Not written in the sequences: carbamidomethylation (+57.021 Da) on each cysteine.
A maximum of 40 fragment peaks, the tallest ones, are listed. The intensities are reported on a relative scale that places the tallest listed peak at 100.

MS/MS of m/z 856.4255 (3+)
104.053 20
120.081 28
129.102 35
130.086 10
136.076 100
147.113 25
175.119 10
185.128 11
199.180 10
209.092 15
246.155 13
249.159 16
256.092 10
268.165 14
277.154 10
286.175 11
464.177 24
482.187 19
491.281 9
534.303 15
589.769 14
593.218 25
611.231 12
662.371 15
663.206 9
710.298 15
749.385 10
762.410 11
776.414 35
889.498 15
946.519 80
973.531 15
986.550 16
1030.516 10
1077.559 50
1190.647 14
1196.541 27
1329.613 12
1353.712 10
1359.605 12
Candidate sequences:
1. EPDGTEVADKTAYLMGLNSSDLLK [90%]
Mods: none
Theoretical neutral mass: 2566.2472 Da
Matched intensity: 66%
Protein match: Myosin-3 (MYH3, P11055)
Location: 375-398
Organism: Homo sapiens
Matched peaks:
| m/z | ion |
|---|---|
| 104.053 | Imm-M |
| 129.102 | y1-H2O |
| 130.086 | y1-NH3 |
| 136.076 | Imm-Y |
| 147.113 | y1 |
| 209.092 | b2-H2O |
| 249.159 | internal YL-CO |
| 277.154 | internal YL |
| 482.187 | b5-H2O |
| 611.231 | b6-H2O |
| 662.371 | y6 |
| 710.298 | b7-H2O |
| 776.414 | y7 |
| 889.498 | y8 |
| 946.519 | y9 |
| 1077.559 | y10 |
| 1190.647 | y11 |
| 1196.541 | b12-H2O |
| 1353.712 | y12 |
| 1359.605 | b13-H2O |

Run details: The sample derives from Homo sapiens. The sample: method: strong cation exchange fractionation; extract: strong cation exchange peptide fraction; fraction: SCX fraction 4. Fragmented by HCD.